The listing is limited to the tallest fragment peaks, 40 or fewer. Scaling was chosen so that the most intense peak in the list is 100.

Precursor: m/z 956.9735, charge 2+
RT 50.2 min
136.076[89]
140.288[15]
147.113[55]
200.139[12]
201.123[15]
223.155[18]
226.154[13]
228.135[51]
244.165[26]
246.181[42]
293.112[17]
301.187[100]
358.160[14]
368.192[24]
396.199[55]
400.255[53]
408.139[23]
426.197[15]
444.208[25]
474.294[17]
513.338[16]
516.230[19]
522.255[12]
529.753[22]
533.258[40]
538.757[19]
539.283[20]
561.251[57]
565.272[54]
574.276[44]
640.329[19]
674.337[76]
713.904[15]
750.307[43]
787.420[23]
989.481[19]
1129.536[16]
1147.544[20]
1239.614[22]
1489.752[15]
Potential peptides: {"ATNHHLLSDSAYEDLVK": "very strong"}
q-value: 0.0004
Protein match: Nuclear migration protein NUM1 (NUM1, Q00402)
Species: Saccharomyces cerevisiae
Precursor neutral mass: 1911.932 Da
Order not shown by the fragments: A1-H4, S8-D9, Y12-E13, D14-L15
Assigned peaks:
147.11: y1 +K
246.18: y2 +V
474.29: y4 +DL
1239.61: y11
1489.75: y13 +HL
561.25: b5
674.34: b6 +L
787.42: b7 +L
989.48: b9 +SD
538.76: b10^2 +S
1147.54: b11 +A
574.28: b11^2
529.75: b10-H2O^2
1129.54: b11-H2O
565.27: b11-H2O^2
533.26: a5
201.12: internal LS
293.11: internal YE
358.16: internal EDL
408.14: internal YED
136.08: imm. Y

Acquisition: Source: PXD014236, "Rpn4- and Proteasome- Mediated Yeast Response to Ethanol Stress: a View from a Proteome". The material is from Saccharomyces cerevisiae. Experimental condition: medium: YPD. Protein digestion was performed with trypsin. The mass spectrometer used for acquisition was Q Exactive HF.